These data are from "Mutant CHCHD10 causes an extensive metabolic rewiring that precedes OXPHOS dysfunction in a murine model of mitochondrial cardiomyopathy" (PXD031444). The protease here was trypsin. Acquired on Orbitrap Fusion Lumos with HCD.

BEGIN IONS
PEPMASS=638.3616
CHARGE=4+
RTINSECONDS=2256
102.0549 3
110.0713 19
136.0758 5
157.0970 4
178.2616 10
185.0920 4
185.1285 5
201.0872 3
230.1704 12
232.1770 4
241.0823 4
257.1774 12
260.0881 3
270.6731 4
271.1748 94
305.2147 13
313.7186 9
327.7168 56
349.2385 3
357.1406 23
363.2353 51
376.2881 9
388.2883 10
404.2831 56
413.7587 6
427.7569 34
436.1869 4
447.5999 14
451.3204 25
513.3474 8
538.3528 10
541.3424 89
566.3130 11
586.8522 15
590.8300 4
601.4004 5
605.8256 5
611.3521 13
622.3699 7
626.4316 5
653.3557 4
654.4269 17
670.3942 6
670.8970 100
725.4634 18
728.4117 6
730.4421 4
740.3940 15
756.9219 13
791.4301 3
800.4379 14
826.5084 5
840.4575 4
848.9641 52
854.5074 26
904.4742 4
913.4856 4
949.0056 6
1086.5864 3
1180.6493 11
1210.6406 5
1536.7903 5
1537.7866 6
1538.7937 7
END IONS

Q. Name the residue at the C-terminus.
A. Lysine (K)

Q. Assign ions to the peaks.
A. y1 at 451.3204, y2 at 611.3521, y3 at 740.3940, y4^2 at 586.8522, y5^2 at 622.3699, y6^2 at 670.8970, y6^3 at 447.5999, y7^2 at 728.4117, y8^2 at 756.9219, y9^2 at 800.4379, y10^2 at 848.9641, y10^3 at 566.3130, y11^2 at 913.4856, y12^2 at 949.0056, b1 at 404.2831, b2 at 541.3424, b2^2 at 271.1748, b3 at 654.4269, b3^2 at 327.7168, b4 at 725.4634, b4^2 at 363.2353, b5 at 854.5074, b5^2 at 427.7569, b9 at 1210.6406, b9^2 at 605.8256, y9-H2O^2 at 791.4301, y10-NH3^2 at 840.4575, y11-H2O^2 at 904.4742, a1 at 376.2881, a2 at 513.3474, a3 at 626.4316, a5 at 826.5084, internal PS-CO at 157.0970, internal PS at 185.0920, internal LA at 185.1285, internal AE at 201.0872, internal SGD at 260.0881, internal PSGD at 357.1406, internal PAK(+304.21) at 601.4004, internal PAK(+304.21)E at 730.4421, E immonium at 102.0549, H immonium at 110.0713, intact tag at 305.2147

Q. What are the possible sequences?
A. (+304.21)-VHLAEPSGDPAK(+304.21)EC(+57.02)K(+304.21) (high)

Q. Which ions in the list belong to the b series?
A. b1, b2, b3, b4, b5 and b9.

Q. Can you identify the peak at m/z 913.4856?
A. Ion y11^2 is the peak at m/z 913.4856: the last 11 residues (EPSGDPAKECK), charge 2+.

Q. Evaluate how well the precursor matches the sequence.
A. Expected m/z 638.3596; deviation +3.1 ppm.

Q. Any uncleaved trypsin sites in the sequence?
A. Number missed: 1, directly after K12.